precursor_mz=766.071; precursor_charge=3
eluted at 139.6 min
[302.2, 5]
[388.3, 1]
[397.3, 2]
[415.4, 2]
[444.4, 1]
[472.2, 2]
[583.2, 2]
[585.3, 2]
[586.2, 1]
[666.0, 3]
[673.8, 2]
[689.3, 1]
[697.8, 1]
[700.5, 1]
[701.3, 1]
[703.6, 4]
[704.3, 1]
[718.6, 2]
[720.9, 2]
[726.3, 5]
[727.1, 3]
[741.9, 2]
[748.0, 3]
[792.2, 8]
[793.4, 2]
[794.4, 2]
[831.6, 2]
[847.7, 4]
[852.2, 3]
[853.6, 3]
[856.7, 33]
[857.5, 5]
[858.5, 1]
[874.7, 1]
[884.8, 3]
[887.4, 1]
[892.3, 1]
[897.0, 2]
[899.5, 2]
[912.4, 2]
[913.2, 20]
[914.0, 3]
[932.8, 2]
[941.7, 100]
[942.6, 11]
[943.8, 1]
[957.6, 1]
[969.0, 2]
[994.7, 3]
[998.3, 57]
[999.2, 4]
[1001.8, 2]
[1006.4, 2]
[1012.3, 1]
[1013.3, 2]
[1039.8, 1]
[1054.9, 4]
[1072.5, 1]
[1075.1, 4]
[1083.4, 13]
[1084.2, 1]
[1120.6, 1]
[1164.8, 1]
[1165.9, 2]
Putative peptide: MGILGIEMESAGLYLNAIHAGK(+8.01) (prob. 99%)
Chemical formula: C95[13C]6H166N24[15N]2O30S2
Monoisotopic mass: 2295.1847 Da
Share of listed intensity explained: 71%
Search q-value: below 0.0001
Precursor neutral mass: 2295.191 Da
Stretches of unproven order: E9-L13, Y14-K22
Explained peaks:
m/z 994.7: y9
m/z 726.3: y14^2+
m/z 792.2: y15^2+
m/z 856.7: y16^2+
m/z 913.2: y17^2+
m/z 941.7: y18^2+
m/z 998.3: y19^2+
m/z 666.0: y19^3+
m/z 1054.9: y20^2+
m/z 703.6: y20^3+
m/z 1083.4: y21^2+
m/z 302.2: b3
m/z 472.2: b5
m/z 585.3: b6

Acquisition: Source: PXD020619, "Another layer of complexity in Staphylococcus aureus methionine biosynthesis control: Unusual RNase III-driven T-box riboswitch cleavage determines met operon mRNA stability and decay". The sample material stems from Staphylococcus aureus subsp. aureus str. Newman. Protease used: trypsin. Ion dissociation was performed by CID. Fragment masses are of low resolution, good to about 0.5 m/z.